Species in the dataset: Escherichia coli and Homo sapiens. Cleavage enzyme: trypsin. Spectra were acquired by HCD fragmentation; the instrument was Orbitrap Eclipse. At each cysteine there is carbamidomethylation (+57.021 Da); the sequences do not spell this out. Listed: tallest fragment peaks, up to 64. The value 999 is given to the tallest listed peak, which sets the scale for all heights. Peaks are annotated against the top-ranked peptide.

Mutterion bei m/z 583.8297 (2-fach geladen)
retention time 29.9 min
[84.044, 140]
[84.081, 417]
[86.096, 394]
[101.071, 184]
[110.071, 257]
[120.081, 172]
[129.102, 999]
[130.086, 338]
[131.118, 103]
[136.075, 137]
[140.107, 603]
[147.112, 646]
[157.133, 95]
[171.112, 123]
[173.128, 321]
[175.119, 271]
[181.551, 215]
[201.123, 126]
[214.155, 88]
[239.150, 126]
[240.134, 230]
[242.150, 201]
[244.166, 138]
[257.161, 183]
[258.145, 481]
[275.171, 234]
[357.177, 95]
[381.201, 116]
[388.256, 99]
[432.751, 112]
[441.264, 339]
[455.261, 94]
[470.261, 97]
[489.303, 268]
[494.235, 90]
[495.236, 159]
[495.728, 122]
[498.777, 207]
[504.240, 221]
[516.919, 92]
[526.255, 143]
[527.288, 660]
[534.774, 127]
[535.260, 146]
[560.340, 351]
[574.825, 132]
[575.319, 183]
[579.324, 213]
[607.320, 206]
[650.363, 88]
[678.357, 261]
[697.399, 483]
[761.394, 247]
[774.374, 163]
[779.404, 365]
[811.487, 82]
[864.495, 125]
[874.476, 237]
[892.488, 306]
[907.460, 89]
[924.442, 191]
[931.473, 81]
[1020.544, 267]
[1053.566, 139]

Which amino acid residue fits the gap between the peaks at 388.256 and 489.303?
Difference 101.047, in line with threonine (T) (residue mass 101.048).

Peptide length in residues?
The peptide is 10 residues long.

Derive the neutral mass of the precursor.
1165.645 Da [(m/z − 1.00728) × 2].

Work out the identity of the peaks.
ion	m/z
y1+	147.112
y2+	275.171
y3+	388.256
y4+	489.303
y5+	560.340
y6+	697.399
y7++	441.264
y8++	498.777
y9+	1053.566
y9++	527.288
b2+	171.112
b4+	470.261
b5+	607.320
b6+	678.357
b7+	779.404
b8+	892.488
b9+	1020.544
y1-H2O+	129.102
y1-NH3+	130.086
y2-H2O+	257.161
y7-NH3+	864.495
y7-NH3++	432.751
b7-H2O+	761.394
b7-H2O++	381.201
b8-H2O+	874.476
a3+	258.145
a5+	579.324
a6+	650.363
precursor-H2O++	574.825
precursor-NH3++	575.319
int LQ-CO	214.155
int LQ	242.150
int GDK[Propionyl]	357.177
int GDK[Propionyl]H	494.235
imm. Q-NH3	84.044
imm. K-NH3	84.081
imm. L/I	86.096
imm. Q	101.071
imm. H	110.071

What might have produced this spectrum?
LGDK[Propionyl]HATLQK (strong, 90%)

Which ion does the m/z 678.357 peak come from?
The ion b6+ accounts for m/z 678.357: the first 6 residues (LGDKHA), charge 1+.

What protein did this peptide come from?
Transcription intermediary factor 1-beta (TRIM28, Q13263, Homo sapiens), residues 263 to 272.

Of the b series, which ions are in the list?
b2, b4, b5, b6, b7, b8 and b9.

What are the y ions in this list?
y1, y2, y3, y4, y5, y6, y7, y8 and y9.